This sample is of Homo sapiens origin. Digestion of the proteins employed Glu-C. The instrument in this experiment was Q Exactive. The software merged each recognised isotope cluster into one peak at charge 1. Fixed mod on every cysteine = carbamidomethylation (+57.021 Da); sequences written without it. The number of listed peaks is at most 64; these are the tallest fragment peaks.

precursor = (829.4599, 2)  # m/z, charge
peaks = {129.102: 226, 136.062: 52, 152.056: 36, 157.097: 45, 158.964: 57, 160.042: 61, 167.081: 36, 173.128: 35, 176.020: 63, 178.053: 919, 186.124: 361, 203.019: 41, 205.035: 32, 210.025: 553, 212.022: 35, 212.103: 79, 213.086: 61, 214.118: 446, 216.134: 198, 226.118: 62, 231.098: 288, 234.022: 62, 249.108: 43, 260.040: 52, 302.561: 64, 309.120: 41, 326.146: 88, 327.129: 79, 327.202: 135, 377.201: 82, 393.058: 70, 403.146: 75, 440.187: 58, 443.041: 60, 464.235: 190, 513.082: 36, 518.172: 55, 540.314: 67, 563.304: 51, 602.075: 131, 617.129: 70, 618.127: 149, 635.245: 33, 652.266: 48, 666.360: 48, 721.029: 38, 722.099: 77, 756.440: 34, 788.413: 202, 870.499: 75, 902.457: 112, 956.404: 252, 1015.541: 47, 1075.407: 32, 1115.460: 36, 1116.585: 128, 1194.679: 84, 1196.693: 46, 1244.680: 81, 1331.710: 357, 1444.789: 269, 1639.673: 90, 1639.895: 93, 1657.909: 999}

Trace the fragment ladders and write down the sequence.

The uncharged mass of the precursor at m/z 829.4599 (2+) is 1656.905 Da.

The y series goes from the C-terminus, and its starting value is water plus a proton (19.018):
y2 249.108: +230.090 = tentatively E + T, or M + V, order unknown
y3 377.201: +128.093 = K
y4 464.235: +87.034 = S
y5 563.304: +99.069 = V
y7 788.413: +225.109 = tentatively P + Q, order unknown
y8 902.457: +114.044 = N
y9 1015.541: +113.084 = L/I
y10 1116.585: +101.044 = T
y11 1244.680: +128.095 = K
y12 1331.710: +87.030 = S
y13 1444.789: +113.079 = L/I
MH+ - last y ion: 213.12 = tentatively G + R, or N + V, order unknown

With a proton (1.007) as the starting point, the b ladder from the N-terminus reads:
b2 214.118: +213.111 = tentatively G + R, or N + V, order unknown
b3 327.202: +113.084 = L/I
b 870.499: +543.297 = a stretch of undetermined residues
b 1194.679: +324.180 = a stretch of undetermined residues

Together the steps give <gap 213.111>LSKTLN<gap 225.109>VSK<gap 230.090>, with each open stretch written as its mass. Leu and Ile weigh the same, so both are written L.

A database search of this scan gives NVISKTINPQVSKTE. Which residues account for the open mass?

Gap 213.111 -> NV (213.111)
Gap 225.109 -> PQ (225.111)
Gap 230.090 -> TE (230.090)
Whole peptide: calculated 1656.905 Da, measured 1656.905.

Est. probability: 0.99
Peak identities: 249.108 -> y2+, 377.201 -> y3+, 464.235 -> y4+, 563.304 -> y5+, 788.413 -> y7+, 902.457 -> y8+, 1015.541 -> y9+, 1116.585 -> y10+, 1244.680 -> y11+, 1331.710 -> y12+, 666.360 -> y12++, 1444.789 -> y13+, 214.118 -> b2+, 327.202 -> b3+, 870.499 -> b8+, 1194.679 -> b11+, 231.098 -> y2-H2O+, 186.124 -> a2+, 1657.909 -> precursor+, 540.314 -> PQVSK internal